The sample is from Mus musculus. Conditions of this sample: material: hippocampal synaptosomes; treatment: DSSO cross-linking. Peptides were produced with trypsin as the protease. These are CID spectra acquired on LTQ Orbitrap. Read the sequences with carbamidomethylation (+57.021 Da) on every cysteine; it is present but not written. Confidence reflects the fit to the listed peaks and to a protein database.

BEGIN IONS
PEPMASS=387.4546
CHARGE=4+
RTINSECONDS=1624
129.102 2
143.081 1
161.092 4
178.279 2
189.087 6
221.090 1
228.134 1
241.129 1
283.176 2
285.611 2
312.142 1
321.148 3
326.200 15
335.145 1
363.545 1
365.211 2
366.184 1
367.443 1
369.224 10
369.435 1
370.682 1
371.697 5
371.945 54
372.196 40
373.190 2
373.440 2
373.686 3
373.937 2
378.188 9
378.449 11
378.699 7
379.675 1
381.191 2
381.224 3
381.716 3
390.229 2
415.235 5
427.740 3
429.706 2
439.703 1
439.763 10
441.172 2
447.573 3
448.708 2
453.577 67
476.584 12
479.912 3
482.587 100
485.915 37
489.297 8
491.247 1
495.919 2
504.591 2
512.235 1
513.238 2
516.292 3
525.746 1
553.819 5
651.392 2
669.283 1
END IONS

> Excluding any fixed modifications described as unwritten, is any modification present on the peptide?
None.

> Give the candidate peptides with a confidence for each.
TSDHEVVQPGKPPR
Match confidence: secure, 99%

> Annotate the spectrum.
a_2+ 161.09; b_2+ 189.09; b_4++ 221.09; VQ internal 228.13; PGK internal 283.18; b_5++ 285.61; y_6++ 326.20; b_6++ 335.15; y_3+ 369.22; y_7-NH3++ 381.72; y_7++ 390.23; y_11+++ 415.24; b_8-H2O++ 439.70; y_8++ 439.76; b_4+ 441.17; b_8++ 448.71; y_12+++ 453.58; y_13+++ 482.59; y_9++ 489.30; b_10++ 525.75; y_10++ 553.82; y_6+ 651.39; b_6+ 669.28

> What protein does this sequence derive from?
Phosphoinositide 3-kinase regulatory subunit 4 (Pik3r4, Q8VD65), residues 878 to 891.

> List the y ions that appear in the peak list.
y3, y6, y7, y8, y9, y10, y11, y12 and y13.

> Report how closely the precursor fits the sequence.
The error is -0.4 ppm, given a calculated m/z of 387.4548.